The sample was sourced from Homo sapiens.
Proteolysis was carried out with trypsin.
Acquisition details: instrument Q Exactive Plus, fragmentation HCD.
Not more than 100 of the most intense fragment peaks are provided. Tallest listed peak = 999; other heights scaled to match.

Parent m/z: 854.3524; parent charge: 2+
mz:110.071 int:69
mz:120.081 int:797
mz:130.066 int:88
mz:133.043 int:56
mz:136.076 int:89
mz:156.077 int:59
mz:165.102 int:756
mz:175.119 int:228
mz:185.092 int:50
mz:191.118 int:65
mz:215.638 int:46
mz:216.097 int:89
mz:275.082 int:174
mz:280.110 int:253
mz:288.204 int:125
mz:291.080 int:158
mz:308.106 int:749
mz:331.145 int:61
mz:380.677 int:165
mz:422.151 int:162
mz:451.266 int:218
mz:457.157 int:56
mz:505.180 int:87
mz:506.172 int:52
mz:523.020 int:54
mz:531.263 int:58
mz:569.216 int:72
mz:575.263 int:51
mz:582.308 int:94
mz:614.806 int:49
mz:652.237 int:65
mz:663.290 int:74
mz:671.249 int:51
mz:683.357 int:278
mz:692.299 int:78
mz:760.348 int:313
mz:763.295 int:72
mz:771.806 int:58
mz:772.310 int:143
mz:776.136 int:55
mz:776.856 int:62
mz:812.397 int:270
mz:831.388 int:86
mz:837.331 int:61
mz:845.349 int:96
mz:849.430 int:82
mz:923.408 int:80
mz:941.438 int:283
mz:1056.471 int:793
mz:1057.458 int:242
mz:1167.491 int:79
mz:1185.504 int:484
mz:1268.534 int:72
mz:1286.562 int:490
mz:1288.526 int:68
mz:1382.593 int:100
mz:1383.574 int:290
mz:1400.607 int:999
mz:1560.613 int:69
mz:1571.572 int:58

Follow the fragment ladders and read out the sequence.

A precursor at m/z 854.3524 with charge 2+ means a neutral mass of 1706.690 Da.

Reading from the C-terminal end, the y series starts at water plus a proton (19.018):
y1 175.119: +156.101 = R
y2 288.204: +113.085 = L/I
y3 451.266: +163.062 = Y
y4 582.308: +131.042 = M
y5 683.357: +101.049 = T
y6 812.397: +129.040 = E
y7 941.438: +129.041 = E
y8 1056.471: +115.033 = D
y9 1185.504: +129.033 = E
y10 1286.562: +101.058 = T
y11 1400.607: +114.045 = N
From the last y ion to the intact peptide (MH+): 307.09 = a mass that would fit C(+57.02) + F

b ions in order from the N-terminus, measured from a proton (1.007):
b2 308.106: +307.099 = a mass that would fit C(+57.02) + F
b3 422.151: +114.045 = N
b5 652.237: +230.086 = a mass that would fit E + T

Combined: {307.099}NTEDEETMYLR. These steps give only the mass of each gap. I and L are not distinguished.

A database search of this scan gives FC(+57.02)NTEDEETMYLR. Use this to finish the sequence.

FC(+57.02) accounts for the 307.099 gap (calc. 307.099).
The peptide's calculated mass is 1706.692 Da.

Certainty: 0.99
Matched peaks:
mz,ion
120.081,imm. F
133.043,imm. C(cam)
136.076,imm. Y
175.119,y1
216.097,internal NT
275.082,internal C(+57.02)N
280.110,a2
288.204,y2
308.106,b2
422.151,b3
451.266,y3
505.180,b4-H2O
506.172,b4-NH3
582.308,y4
652.237,b5
683.357,y5
692.299,y11-NH3++
771.806,y12-H2O++
772.310,y12-NH3++
812.397,y6
845.349,precursor-H2O++
941.438,y7
1056.471,y8
1167.491,y9-H2O
1185.504,y9
1268.534,y10-H2O
1286.562,y10
1382.593,y11-H2O
1383.574,y11-NH3
1400.607,y11
1560.613,y12